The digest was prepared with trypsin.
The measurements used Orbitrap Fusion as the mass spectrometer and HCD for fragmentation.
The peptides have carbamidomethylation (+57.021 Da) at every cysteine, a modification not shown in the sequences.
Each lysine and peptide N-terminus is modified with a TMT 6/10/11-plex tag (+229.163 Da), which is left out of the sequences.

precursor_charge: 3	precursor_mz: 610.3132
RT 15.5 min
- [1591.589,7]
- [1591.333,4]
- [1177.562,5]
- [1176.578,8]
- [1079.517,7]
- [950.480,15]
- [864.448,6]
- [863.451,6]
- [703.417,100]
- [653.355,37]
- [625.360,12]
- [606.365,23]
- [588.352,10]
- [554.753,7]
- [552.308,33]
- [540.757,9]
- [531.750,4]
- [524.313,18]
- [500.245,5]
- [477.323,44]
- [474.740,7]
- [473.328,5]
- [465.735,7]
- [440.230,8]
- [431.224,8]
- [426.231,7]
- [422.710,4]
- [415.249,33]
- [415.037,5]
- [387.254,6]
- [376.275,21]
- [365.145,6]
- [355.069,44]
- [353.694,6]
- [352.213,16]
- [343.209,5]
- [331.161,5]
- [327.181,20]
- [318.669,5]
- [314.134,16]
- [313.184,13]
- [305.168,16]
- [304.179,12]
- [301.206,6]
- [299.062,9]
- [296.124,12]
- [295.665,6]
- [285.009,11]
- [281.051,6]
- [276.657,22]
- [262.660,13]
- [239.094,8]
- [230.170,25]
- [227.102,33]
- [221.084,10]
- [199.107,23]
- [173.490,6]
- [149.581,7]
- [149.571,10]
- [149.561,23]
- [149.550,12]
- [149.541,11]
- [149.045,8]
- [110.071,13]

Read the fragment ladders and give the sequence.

The precursor has m/z 610.3132 and charge 3+, which gives a neutral mass of 1827.918 Da.

Beginning at water plus a proton (19.018), read the y ions from the C-terminus:
y1 376.275: +357.257 = K(+229.16)
y2 477.323: +101.048 = T
y3 606.365: +129.042 = E
y4 703.417: +97.052 = P
y5 863.451: +160.034 = C(+57.02)
y6 950.480: +87.029 = S
y7 1079.517: +129.037 = E
y8 1176.578: +97.061 = P
Difference between MH+ and the last y ion: 652.35 = an unassigned stretch

b series, read from the N-terminus, starting from a proton (1.007):
b1 301.206: +300.199 = A with the terminal +229.16
b2 415.249: +114.043 = N
b3 552.308: +137.059 = H
b4 653.355: +101.047 = T

The peptide ANHTPESCPETK is the match, with a theoretical mass of 1827.919 Da.

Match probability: 99%
Fragment matches: 110.07 = immonium H, 199.11 = internal-TP, 227.10 = internal-PE, 230.17 = tag ion, 276.66 = b3(2+), 296.12 = internal-PES-18, 301.21 = b1, 314.13 = internal-PES, 318.67 = b4-17(2+), 327.18 = b4(2+), 343.21 = y4-18(2+), 352.21 = y4(2+), 376.28 = y1, 387.25 = a2, 415.25 = b2, 431.22 = b6-18(2+), 440.23 = b6(2+), 474.74 = b7-18(2+), 477.32 = y2, 524.31 = a3, 531.75 = y7-17(2+), 552.31 = b3, 554.75 = b8-18(2+), 588.35 = y3-18, 606.37 = y3, 625.36 = a4, 653.36 = b4, 703.42 = y4, 863.45 = y5, 864.45 = y5 iso1, 950.48 = y6, 1079.52 = y7, 1176.58 = y8